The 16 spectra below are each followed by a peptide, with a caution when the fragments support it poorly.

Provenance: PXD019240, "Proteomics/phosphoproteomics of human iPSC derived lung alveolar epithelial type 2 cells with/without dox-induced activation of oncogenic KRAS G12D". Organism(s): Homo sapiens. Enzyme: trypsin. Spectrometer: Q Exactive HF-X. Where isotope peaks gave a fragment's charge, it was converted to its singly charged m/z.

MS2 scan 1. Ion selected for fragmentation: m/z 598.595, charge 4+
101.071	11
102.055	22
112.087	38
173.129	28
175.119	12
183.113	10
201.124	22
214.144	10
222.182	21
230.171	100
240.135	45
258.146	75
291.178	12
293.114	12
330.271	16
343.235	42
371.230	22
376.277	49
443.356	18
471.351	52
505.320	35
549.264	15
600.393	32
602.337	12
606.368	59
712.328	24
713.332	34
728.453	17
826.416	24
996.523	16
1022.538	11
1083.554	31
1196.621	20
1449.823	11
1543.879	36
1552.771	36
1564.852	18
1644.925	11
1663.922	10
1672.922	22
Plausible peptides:
#1 K(tmt)IEQVDK(tmt)EDEITEK(tmt)	90%
#2 (tmt)-KIEQVDK(tmt)EDEITEK(tmt)	10%
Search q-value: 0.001 | Species: Homo sapiens
Marked peaks, taking the likeliest candidate:
101.071	11	imm. Q
102.055	22	imm. E
112.087	38	unknown
173.129	28	unknown
175.119	12	unknown
183.113	10	unknown
201.124	22	unknown
214.144	10	unknown
222.182	21	unknown
230.171	100	intact tag
240.135	45	unknown
258.146	75	unknown
291.178	12	unknown
293.114	12	unknown
330.271	16	a(1)
343.235	42	unknown
371.230	22	unknown
376.277	49	y(1)
443.356	18	a(2)
471.351	52	b(2)
505.320	35	y(2)
549.264	15	unknown
600.393	32	b(3)
602.337	12	internal-DK(tmt)E
606.368	59	y(3)
712.328	24	unknown
713.332	34	unknown
728.453	17	b(4)
826.416	24	unknown
996.523	16	unknown
1022.538	11	unknown
1083.554	31	unknown
1196.621	20	unknown
1449.823	11	y(8)
1543.879	36	b(9)
1552.771	36	unknown
1564.852	18	y(9)
1644.925	11	a(10)
1663.922	10	y(10)
1672.922	22	b(10)

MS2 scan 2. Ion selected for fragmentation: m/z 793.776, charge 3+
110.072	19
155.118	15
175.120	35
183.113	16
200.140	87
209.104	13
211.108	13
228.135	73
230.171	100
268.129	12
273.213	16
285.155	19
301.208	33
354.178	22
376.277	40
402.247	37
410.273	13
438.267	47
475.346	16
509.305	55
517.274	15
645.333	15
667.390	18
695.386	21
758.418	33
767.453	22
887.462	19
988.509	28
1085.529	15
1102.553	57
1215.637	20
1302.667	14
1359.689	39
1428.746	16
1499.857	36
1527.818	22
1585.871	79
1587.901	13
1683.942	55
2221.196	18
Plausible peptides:
#1 (tmt)-AHAWPSPYK(tmt)DYEVK(tmt) at M+1	99%
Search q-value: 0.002 | Species: Homo sapiens
Marked peaks:
110.072	19	imm. H
155.118	15	unknown
175.120	35	unknown
183.113	16	unknown
200.140	87	unknown
209.104	13	unknown
211.108	13	unknown
228.135	73	unknown
230.171	100	intact tag
268.129	12	unknown
273.213	16	a(1)
285.155	19	unknown
301.208	33	b(1)
354.178	22	unknown
376.277	40	y(1)
402.247	37	unknown
410.273	13	a(2)
438.267	47	b(2)
475.346	16	y(2)
509.305	55	b(3)
517.274	15	unknown
645.333	15	unknown
667.390	18	a(4)
695.386	21	b(4)
758.418	33	unknown
767.453	22	y(4)
887.462	19	unknown
988.509	28	unknown
1085.529	15	unknown
1102.553	57	unknown
1215.637	20	unknown
1302.667	14	unknown
1359.689	39	unknown
1428.746	16	unknown
1499.857	36	y(8)
1527.818	22	unknown
1585.871	79	unknown
1587.901	13	unknown
1683.942	55	y(10)
2221.196	18	unknown

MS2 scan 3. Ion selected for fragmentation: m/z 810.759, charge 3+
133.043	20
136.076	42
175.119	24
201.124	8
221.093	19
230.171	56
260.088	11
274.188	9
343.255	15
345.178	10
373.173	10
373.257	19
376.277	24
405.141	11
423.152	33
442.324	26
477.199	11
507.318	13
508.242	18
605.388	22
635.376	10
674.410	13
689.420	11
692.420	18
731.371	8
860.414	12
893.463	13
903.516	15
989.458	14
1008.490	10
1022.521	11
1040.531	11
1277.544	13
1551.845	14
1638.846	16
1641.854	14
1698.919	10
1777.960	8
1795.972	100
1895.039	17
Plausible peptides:
#1 YGSDIVPFSK(tmt)VDEEQMK(tmt)	99%
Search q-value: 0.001 | Species: Homo sapiens
Marked peaks:
133.043	20	unknown
136.076	42	imm. Y
175.119	24	unknown
201.124	8	unknown
221.093	19	b(2)
230.171	56	intact tag
260.088	11	internal-GSD
274.188	9	unknown
343.255	15	unknown
345.178	10	unknown
373.173	10	internal-GSDI
373.257	19	unknown
376.277	24	y(1)
405.141	11	b(4)-18
423.152	33	b(4)
442.324	26	unknown
477.199	11	unknown
507.318	13	y(2)
508.242	18	unknown
605.388	22	unknown
635.376	10	y(3)
674.410	13	unknown
689.420	11	internal-PFSK(tmt)
692.420	18	unknown
731.371	8	unknown
860.414	12	unknown
893.463	13	y(5)
903.516	15	internal-PFSK(tmt)VD
989.458	14	unknown
1008.490	10	y(6)
1022.521	11	unknown
1040.531	11	unknown
1277.544	13	unknown
1551.845	14	y(9)
1638.846	16	unknown
1641.854	14	unknown
1698.919	10	y(10)
1777.960	8	y(11)-18
1795.972	100	y(11)
1895.039	17	y(12)

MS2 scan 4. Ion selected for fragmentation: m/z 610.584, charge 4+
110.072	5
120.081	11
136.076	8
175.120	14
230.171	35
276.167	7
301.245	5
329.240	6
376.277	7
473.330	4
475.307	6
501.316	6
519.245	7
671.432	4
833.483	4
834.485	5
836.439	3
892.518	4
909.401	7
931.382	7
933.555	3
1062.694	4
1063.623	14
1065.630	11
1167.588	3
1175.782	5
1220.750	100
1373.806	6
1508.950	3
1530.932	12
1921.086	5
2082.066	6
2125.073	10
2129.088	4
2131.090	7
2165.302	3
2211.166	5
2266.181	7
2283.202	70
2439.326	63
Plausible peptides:
#1 (tmt)-C(cam)EFQDAYVLLSEK(tmt)K(tmt) with a sodium ion in place of a proton (+21.982 Da) (unlocalised)	40%
Marked peaks:
110.072	5	unknown
120.081	11	imm. F
136.076	8	imm. Y
175.120	14	unknown
230.171	35	intact tag
276.167	7	unknown
301.245	5	unknown
329.240	6	unknown
376.277	7	y(1)
473.330	4	unknown
475.307	6	y(4)(2+)
501.316	6	unknown
519.245	7	b(2)
671.432	4	unknown
833.483	4	unknown
834.485	5	unknown
836.439	3	unknown
892.518	4	unknown
909.401	7	unknown
931.382	7	b(5)
933.555	3	unknown
1062.694	4	y(5)
1063.623	14	unknown
1065.630	11	unknown
1167.588	3	unknown
1175.782	5	y(6)
1220.750	100	unknown
1373.806	6	unknown
1508.950	3	y(9)
1530.932	12	unknown
1921.086	5	y(12)
2082.066	6	unknown
2125.073	10	unknown
2129.088	4	unknown
2131.090	7	unknown
2165.302	3	unknown
2211.166	5	unknown
2266.181	7	unknown
2283.202	70	unknown
2439.326	63	parent

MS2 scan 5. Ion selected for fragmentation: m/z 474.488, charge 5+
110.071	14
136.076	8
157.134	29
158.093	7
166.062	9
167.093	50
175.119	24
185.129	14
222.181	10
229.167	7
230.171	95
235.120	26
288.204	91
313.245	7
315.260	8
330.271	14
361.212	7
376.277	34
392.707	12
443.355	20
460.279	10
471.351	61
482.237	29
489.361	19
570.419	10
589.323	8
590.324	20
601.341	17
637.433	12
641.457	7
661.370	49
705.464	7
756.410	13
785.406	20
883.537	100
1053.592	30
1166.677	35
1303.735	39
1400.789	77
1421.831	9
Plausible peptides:
#1 (tmt)-KLVAIVDPHIK(tmt)VDSGYR	98%
Species: Homo sapiens
Marked peaks:
110.071	14	imm. H
136.076	8	imm. Y
157.134	29	unknown
158.093	7	y(1)-17
166.062	9	unknown
167.093	50	unknown
175.119	24	y(1)
185.129	14	unknown
222.181	10	unknown
229.167	7	unknown
230.171	95	intact tag
235.120	26	unknown
288.204	91	unknown
313.245	7	unknown
315.260	8	unknown
330.271	14	a(1)
361.212	7	unknown
376.277	34	unknown
392.707	12	unknown
443.355	20	a(2)
460.279	10	unknown
471.351	61	b(2)
482.237	29	y(4)
489.361	19	unknown
570.419	10	b(3)
589.323	8	unknown
590.324	20	unknown
601.341	17	unknown
637.433	12	unknown
641.457	7	b(4)
661.370	49	unknown
705.464	7	internal-PHIK(tmt)
756.410	13	unknown
785.406	20	unknown
883.537	100	unknown
1053.592	30	y(7)
1166.677	35	y(8)
1303.735	39	y(9)
1400.789	77	y(10)
1421.831	9	unknown

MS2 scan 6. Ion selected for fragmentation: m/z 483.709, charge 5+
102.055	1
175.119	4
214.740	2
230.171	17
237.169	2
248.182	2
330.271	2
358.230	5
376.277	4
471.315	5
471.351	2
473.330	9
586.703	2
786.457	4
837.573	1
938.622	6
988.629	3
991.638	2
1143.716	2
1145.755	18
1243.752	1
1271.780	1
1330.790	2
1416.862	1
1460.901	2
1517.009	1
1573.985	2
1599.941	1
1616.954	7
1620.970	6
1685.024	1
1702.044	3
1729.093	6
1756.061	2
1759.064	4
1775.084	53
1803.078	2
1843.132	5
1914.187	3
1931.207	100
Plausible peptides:
#1 (tmt)-KLETTK(tmt)K(tmt)PDNVPK(tmt)	60%
#2 K(tmt)LETTK(tmt)K(tmt)PDNVPK(tmt)	20%
Marked peaks, taking the likeliest candidate:
102.055	1	imm. E
175.119	4	unknown
214.740	2	unknown
230.171	17	intact tag
237.169	2	y(2)(2+)
248.182	2	unknown
330.271	2	a(1)
358.230	5	unknown
376.277	4	y(1)
471.315	5	unknown
471.351	2	b(2)
473.330	9	y(2)
586.703	2	unknown
786.457	4	unknown
837.573	1	unknown
938.622	6	unknown
988.629	3	unknown
991.638	2	unknown
1143.716	2	unknown
1145.755	18	unknown
1243.752	1	unknown
1271.780	1	unknown
1330.790	2	unknown
1416.862	1	unknown
1460.901	2	unknown
1517.009	1	b(7)
1573.985	2	unknown
1599.941	1	unknown
1616.954	7	unknown
1620.970	6	unknown
1685.024	1	unknown
1702.044	3	unknown
1729.093	6	b(9)
1756.061	2	unknown
1759.064	4	unknown
1775.084	53	unknown
1803.078	2	unknown
1843.132	5	b(10)
1914.187	3	unknown
1931.207	100	unknown

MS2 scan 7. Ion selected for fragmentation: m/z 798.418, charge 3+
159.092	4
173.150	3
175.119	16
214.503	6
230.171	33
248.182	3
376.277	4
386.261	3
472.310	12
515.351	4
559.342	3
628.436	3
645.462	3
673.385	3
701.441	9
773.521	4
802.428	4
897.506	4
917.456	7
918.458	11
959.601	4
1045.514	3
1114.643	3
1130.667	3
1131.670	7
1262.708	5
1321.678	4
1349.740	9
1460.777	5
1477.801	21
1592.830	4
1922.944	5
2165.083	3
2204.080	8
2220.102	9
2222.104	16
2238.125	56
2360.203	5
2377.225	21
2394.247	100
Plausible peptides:
#1 NK(tmt)SNEDQSMGNWQIK(tmt)R	99%
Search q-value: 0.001 | Species: Homo sapiens
Marked peaks:
159.092	4	imm. W
173.150	3	unknown
175.119	16	y(1)
214.503	6	unknown
230.171	33	intact tag
248.182	3	unknown
376.277	4	unknown
386.261	3	unknown
472.310	12	b(2)
515.351	4	y(2)-17
559.342	3	b(3)
628.436	3	y(3)-17
645.462	3	y(3)
673.385	3	b(4)
701.441	9	unknown
773.521	4	y(4)
802.428	4	b(5)
897.506	4	unknown
917.456	7	b(6)
918.458	11	unknown
959.601	4	y(5)
1045.514	3	b(7)
1114.643	3	unknown
1130.667	3	y(7)
1131.670	7	unknown
1262.708	5	unknown
1321.678	4	unknown
1349.740	9	unknown
1460.777	5	unknown
1477.801	21	unknown
1592.830	4	unknown
1922.944	5	unknown
2165.083	3	unknown
2204.080	8	unknown
2220.102	9	unknown
2222.104	16	unknown
2238.125	56	unknown
2360.203	5	unknown
2377.225	21	unknown
2394.247	100	unknown

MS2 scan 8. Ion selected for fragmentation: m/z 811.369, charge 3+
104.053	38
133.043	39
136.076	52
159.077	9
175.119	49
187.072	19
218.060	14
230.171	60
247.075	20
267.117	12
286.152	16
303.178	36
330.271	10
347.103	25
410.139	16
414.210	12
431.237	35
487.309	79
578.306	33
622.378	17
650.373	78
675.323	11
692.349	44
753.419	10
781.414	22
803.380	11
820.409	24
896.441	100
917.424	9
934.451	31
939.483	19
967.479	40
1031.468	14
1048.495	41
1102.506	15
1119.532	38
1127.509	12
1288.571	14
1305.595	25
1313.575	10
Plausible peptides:
#1 K(tmt)EYMDAC(cam)GEANNQNFQQR	90%
#2 (tmt)-KEYMDAC(cam)GEANNQNFQQR	5%
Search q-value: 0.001 | Species: Homo sapiens
Marked peaks, taking the likeliest candidate:
104.053	38	imm. M
133.043	39	imm. C(cam)
136.076	52	imm. Y
159.077	9	internal-DA-28
175.119	49	y(1)
187.072	19	internal-DA
218.060	14	internal-C(cam)G
230.171	60	intact tag
247.075	20	internal-MD
267.117	12	unknown
286.152	16	y(2)-17
303.178	36	y(2)
330.271	10	a(1)
347.103	25	internal-DAC(cam)
410.139	16	internal-YMD
414.210	12	y(3)-17
431.237	35	y(3)
487.309	79	b(2)
578.306	33	y(4)
622.378	17	a(3)
650.373	78	b(3)
675.323	11	y(5)-17
692.349	44	y(5)
753.419	10	a(4)
781.414	22	b(4)
803.380	11	y(6)-17
820.409	24	y(6)
896.441	100	b(5)
917.424	9	y(7)-17
934.451	31	y(7)
939.483	19	a(6)
967.479	40	b(6)
1031.468	14	y(8)-17
1048.495	41	y(8)
1102.506	15	y(9)-17
1119.532	38	y(9)
1127.509	12	b(7)
1288.571	14	y(11)-17
1305.595	25	y(11)
1313.575	10	b(9)

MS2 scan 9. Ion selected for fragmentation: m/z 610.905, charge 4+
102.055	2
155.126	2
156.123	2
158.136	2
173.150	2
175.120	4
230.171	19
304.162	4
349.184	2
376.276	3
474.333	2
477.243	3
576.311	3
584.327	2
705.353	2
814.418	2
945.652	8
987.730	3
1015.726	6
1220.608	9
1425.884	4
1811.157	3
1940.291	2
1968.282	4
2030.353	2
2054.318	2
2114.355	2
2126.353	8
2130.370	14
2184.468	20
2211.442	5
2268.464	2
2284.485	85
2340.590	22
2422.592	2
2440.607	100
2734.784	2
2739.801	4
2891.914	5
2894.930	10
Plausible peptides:
#1 (tmt)-AK(tmt)K(tmt)PAGAAK(succ)K(tmt)PK(tmt)	35%
Marked peaks:
102.055	2	unknown
155.126	2	unknown
156.123	2	unknown
158.136	2	unknown
173.150	2	unknown
175.120	4	unknown
230.171	19	intact tag
304.162	4	unknown
349.184	2	unknown
376.276	3	y(1)
474.333	2	unknown
477.243	3	unknown
576.311	3	unknown
584.327	2	unknown
705.353	2	unknown
814.418	2	unknown
945.652	8	unknown
987.730	3	a(3)
1015.726	6	b(3)
1220.608	9	unknown
1425.884	4	y(9)
1811.157	3	unknown
1940.291	2	a(10)
1968.282	4	b(10)
2030.353	2	unknown
2054.318	2	unknown
2114.355	2	unknown
2126.353	8	unknown
2130.370	14	unknown
2184.468	20	unknown
2211.442	5	unknown
2268.464	2	unknown
2284.485	85	unknown
2340.590	22	unknown
2422.592	2	unknown
2440.607	100	parent
2734.784	2	unknown
2739.801	4	unknown
2891.914	5	unknown
2894.930	10	unknown

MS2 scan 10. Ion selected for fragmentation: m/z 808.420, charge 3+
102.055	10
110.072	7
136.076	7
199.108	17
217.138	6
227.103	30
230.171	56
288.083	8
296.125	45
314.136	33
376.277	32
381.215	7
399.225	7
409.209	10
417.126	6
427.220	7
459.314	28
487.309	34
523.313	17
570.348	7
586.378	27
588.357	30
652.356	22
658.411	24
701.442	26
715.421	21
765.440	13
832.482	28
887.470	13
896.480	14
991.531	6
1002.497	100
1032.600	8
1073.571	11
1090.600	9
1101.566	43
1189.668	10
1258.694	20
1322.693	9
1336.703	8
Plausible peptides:
#1 K(tmt)EVEGDDVPESIMLEM(ox)K(tmt)	99%
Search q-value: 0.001 | Species: Homo sapiens
Marked peaks:
102.055	10	imm. E
110.072	7	unknown
136.076	7	unknown
199.108	17	internal-PE-28
217.138	6	unknown
227.103	30	internal-PE
230.171	56	intact tag
288.083	8	internal-GDD
296.125	45	internal-PES-18
314.136	33	internal-PES
376.277	32	y(1)
381.215	7	unknown
399.225	7	unknown
409.209	10	unknown
417.126	6	internal-EGDD
427.220	7	internal-PESI
459.314	28	a(2)
487.309	34	b(2)
523.313	17	y(2)
570.348	7	unknown
586.378	27	b(3)
588.357	30	y(3)-64
652.356	22	y(3)
658.411	24	unknown
701.442	26	y(4)-64
715.421	21	b(4)
765.440	13	y(4)
832.482	28	y(5)-64
887.470	13	b(6)
896.480	14	y(5)
991.531	6	unknown
1002.497	100	b(7)
1032.600	8	y(7)-64
1073.571	11	a(8)
1090.600	9	unknown
1101.566	43	b(8)
1189.668	10	unknown
1258.694	20	y(9)-64
1322.693	9	y(9)
1336.703	8	unknown

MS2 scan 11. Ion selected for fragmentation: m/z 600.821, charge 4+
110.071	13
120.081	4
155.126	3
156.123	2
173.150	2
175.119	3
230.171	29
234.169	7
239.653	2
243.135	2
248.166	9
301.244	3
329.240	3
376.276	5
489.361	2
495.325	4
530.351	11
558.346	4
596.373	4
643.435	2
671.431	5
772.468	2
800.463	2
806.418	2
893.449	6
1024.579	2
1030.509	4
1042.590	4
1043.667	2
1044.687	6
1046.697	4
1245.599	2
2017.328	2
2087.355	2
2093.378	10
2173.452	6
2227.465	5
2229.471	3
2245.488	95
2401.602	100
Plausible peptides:
#1 K(tmt)HTGFLEISQHSQEFINR	75%
#2 (tmt)-KHTGFLEISQHSQEFINR	25%
Species: Homo sapiens
Marked peaks, taking the likeliest candidate:
110.071	13	imm. H
120.081	4	imm. F
155.126	3	unknown
156.123	2	unknown
173.150	2	unknown
175.119	3	y(1)
230.171	29	intact tag
234.169	7	unknown
239.653	2	b(2)-17(2+)
243.135	2	unknown
248.166	9	b(2)(2+)
301.244	3	unknown
329.240	3	unknown
376.276	5	unknown
489.361	2	unknown
495.325	4	b(2)
530.351	11	unknown
558.346	4	unknown
596.373	4	b(3)
643.435	2	unknown
671.431	5	unknown
772.468	2	a(5)
800.463	2	b(5)
806.418	2	y(6)
893.449	6	y(7)
1024.579	2	b(7)-18
1030.509	4	y(8)
1042.590	4	b(7)
1043.667	2	unknown
1044.687	6	unknown
1046.697	4	unknown
1245.599	2	y(10)
2017.328	2	unknown
2087.355	2	unknown
2093.378	10	unknown
2173.452	6	unknown
2227.465	5	unknown
2229.471	3	unknown
2245.488	95	unknown
2401.602	100	unknown

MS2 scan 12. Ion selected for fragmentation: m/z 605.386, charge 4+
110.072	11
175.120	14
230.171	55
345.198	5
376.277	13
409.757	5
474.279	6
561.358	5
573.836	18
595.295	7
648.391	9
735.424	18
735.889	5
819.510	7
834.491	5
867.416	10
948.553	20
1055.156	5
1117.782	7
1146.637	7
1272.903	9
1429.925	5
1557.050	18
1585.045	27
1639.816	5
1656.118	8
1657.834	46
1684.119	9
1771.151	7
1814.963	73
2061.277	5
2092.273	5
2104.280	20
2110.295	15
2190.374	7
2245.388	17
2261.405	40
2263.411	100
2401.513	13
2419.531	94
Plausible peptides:
#1 K(tmt)K(tmt)LSK(tmt)PSQVSSGQK(tmt)	55%
#2 (tmt)-KK(tmt)LSK(tmt)PSQVSSGQK(tmt)	35%
Species: Homo sapiens
Marked peaks, taking the likeliest candidate:
110.072	11	unknown
175.120	14	unknown
230.171	55	intact tag
345.198	5	unknown
376.277	13	y(1)
409.757	5	unknown
474.279	6	unknown
561.358	5	y(3)
573.836	18	unknown
595.295	7	unknown
648.391	9	y(4)
735.424	18	y(5)
735.889	5	unknown
819.510	7	unknown
834.491	5	y(6)
867.416	10	unknown
948.553	20	unknown
1055.156	5	unknown
1117.782	7	unknown
1146.637	7	y(9)
1272.903	9	b(5)
1429.925	5	unknown
1557.050	18	a(8)
1585.045	27	b(8)
1639.816	5	unknown
1656.118	8	a(9)
1657.834	46	unknown
1684.119	9	b(9)
1771.151	7	b(10)
1814.963	73	unknown
2061.277	5	y(13)
2092.273	5	unknown
2104.280	20	unknown
2110.295	15	unknown
2190.374	7	unknown
2245.388	17	unknown
2261.405	40	unknown
2263.411	100	unknown
2401.513	13	unknown
2419.531	94	unknown

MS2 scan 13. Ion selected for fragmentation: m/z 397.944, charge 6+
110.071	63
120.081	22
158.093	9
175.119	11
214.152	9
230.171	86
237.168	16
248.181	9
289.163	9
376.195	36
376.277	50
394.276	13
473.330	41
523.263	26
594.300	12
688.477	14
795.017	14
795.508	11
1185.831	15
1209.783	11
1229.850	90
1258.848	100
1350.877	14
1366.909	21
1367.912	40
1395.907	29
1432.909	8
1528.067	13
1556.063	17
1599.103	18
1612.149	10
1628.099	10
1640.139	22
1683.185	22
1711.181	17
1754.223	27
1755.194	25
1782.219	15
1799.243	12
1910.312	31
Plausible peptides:
#1 AK(tmt)AVK(tmt)PK(tmt)AAK(tmt)PK(tmt)	35%
Marked peaks:
110.071	63	unknown
120.081	22	unknown
158.093	9	unknown
175.119	11	unknown
214.152	9	unknown
230.171	86	intact tag
237.168	16	y(2)(2+)
248.181	9	unknown
289.163	9	unknown
376.195	36	unknown
376.277	50	y(1)
394.276	13	unknown
473.330	41	y(2)
523.263	26	unknown
594.300	12	unknown
688.477	14	unknown
795.017	14	unknown
795.508	11	unknown
1185.831	15	unknown
1209.783	11	unknown
1229.850	90	unknown
1258.848	100	unknown
1350.877	14	unknown
1366.909	21	unknown
1367.912	40	unknown
1395.907	29	unknown
1432.909	8	unknown
1528.067	13	unknown
1556.063	17	unknown
1599.103	18	unknown
1612.149	10	unknown
1628.099	10	unknown
1640.139	22	unknown
1683.185	22	unknown
1711.181	17	unknown
1754.223	27	unknown
1755.194	25	unknown
1782.219	15	unknown
1799.243	12	unknown
1910.312	31	b(10)

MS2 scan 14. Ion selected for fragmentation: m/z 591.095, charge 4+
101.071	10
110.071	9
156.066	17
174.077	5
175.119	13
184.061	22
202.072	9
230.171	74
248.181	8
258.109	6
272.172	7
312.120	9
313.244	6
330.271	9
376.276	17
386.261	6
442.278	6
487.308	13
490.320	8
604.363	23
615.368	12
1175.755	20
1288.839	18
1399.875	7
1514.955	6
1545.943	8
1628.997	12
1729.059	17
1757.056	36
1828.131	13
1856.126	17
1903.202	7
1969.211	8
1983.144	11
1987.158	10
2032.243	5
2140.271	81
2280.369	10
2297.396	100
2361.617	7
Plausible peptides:
#1 (tmt)-TQEK(succ)EQIK(tmt)TLNNK(tmt)	80%
Marked peaks:
101.071	10	imm. Q
110.071	9	unknown
156.066	17	unknown
174.077	5	unknown
175.119	13	unknown
184.061	22	unknown
202.072	9	unknown
230.171	74	intact tag
248.181	8	unknown
258.109	6	unknown
272.172	7	unknown
312.120	9	unknown
313.244	6	unknown
330.271	9	unknown
376.276	17	y(1)
386.261	6	unknown
442.278	6	unknown
487.308	13	unknown
490.320	8	y(2)
604.363	23	y(3)
615.368	12	unknown
1175.755	20	y(6)
1288.839	18	y(7)
1399.875	7	y(8)-17
1514.955	6	unknown
1545.943	8	y(9)
1628.997	12	unknown
1729.059	17	unknown
1757.056	36	unknown
1828.131	13	unknown
1856.126	17	unknown
1903.202	7	unknown
1969.211	8	unknown
1983.144	11	unknown
1987.158	10	unknown
2032.243	5	unknown
2140.271	81	unknown
2280.369	10	unknown
2297.396	100	unknown
2361.617	7	unknown

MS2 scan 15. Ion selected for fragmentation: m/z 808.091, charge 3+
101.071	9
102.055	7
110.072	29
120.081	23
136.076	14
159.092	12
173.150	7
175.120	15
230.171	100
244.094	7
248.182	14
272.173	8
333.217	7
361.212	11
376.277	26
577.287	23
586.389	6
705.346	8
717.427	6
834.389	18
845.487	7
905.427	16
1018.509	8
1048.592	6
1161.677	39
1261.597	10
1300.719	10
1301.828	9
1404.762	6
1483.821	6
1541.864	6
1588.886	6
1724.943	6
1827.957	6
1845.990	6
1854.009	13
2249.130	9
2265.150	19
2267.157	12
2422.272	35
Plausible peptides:
#1 (tmt)-MTDQEAIQDLWQW(ox)RK(tmt)	75%
Marked peaks:
101.071	9	imm. Q
102.055	7	imm. E
110.072	29	unknown
120.081	23	unknown
136.076	14	unknown
159.092	12	imm. W
173.150	7	unknown
175.120	15	unknown
230.171	100	intact tag
244.094	7	unknown
248.182	14	unknown
272.173	8	unknown
333.217	7	a(1)
361.212	11	b(1)
376.277	26	y(1)
577.287	23	b(3)
586.389	6	unknown
705.346	8	b(4)
717.427	6	y(3)-17
834.389	18	b(5)
845.487	7	y(4)-17
905.427	16	b(6)
1018.509	8	b(7)
1048.592	6	y(5)
1161.677	39	y(6)
1261.597	10	b(9)
1300.719	10	unknown
1301.828	9	unknown
1404.762	6	y(8)
1483.821	6	unknown
1541.864	6	unknown
1588.886	6	y(10)
1724.943	6	unknown
1827.957	6	unknown
1845.990	6	y(12)
1854.009	13	unknown
2249.130	9	unknown
2265.150	19	unknown
2267.157	12	unknown
2422.272	35	parent

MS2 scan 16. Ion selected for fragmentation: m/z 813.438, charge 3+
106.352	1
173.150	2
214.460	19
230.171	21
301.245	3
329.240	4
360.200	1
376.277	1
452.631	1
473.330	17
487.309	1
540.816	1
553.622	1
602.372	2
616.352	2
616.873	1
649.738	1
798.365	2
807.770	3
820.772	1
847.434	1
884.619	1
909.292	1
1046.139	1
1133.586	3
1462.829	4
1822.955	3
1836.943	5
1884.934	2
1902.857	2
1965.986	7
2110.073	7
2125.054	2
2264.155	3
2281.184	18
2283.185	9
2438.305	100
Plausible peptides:
#1 (tmt)-VGTESGSESGSSNAK(tmt)EPK(tmt)	90%
Species: Homo sapiens
Marked peaks:
106.352	1	unknown
173.150	2	unknown
214.460	19	unknown
230.171	21	intact tag
301.245	3	a(1)
329.240	4	b(1)
360.200	1	unknown
376.277	1	y(1)
452.631	1	unknown
473.330	17	y(2)
487.309	1	b(3)
540.816	1	unknown
553.622	1	unknown
602.372	2	y(3)
616.352	2	b(4)
616.873	1	unknown
649.738	1	unknown
798.365	2	unknown
807.770	3	parent-17(3+)
820.772	1	unknown
847.434	1	b(7)
884.619	1	unknown
909.292	1	unknown
1046.139	1	unknown
1133.586	3	unknown
1462.829	4	y(10)
1822.955	3	y(14)
1836.943	5	b(15)
1884.934	2	unknown
1902.857	2	unknown
1965.986	7	b(16)
2110.073	7	y(17)
2125.054	2	unknown
2264.155	3	unknown
2281.184	18	unknown
2283.185	9	unknown
2438.305	100	parent